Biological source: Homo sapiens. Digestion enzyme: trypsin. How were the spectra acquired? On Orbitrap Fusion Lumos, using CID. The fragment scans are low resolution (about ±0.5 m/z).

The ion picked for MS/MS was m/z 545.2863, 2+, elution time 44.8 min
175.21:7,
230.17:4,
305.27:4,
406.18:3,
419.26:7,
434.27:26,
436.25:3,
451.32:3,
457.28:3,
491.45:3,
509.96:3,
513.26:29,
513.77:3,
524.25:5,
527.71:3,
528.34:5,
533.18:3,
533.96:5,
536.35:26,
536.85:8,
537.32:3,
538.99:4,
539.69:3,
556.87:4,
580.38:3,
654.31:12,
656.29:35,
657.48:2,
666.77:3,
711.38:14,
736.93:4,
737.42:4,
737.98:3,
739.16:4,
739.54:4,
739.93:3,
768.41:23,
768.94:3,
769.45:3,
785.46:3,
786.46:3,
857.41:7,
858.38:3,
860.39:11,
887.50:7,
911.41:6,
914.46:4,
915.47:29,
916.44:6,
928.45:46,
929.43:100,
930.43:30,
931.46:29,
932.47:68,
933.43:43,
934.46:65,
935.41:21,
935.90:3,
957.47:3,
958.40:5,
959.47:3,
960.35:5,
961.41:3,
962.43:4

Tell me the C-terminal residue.
Arginine (R)

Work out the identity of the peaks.
175.21: y1, 436.25: y4, 656.29: y6, 434.27: b1, 654.31: b3, 711.38: b4, 768.41: b5, 915.47: b6, 305.27: y2-NH3, 419.26: y4-NH3, 406.18: a1, 887.50: a6, 536.35: precursor-H2O²⁺, 657.48: y6 M+1, 916.44: b6 M+1

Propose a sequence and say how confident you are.
[+304.2071]-EGYGGFR [confident]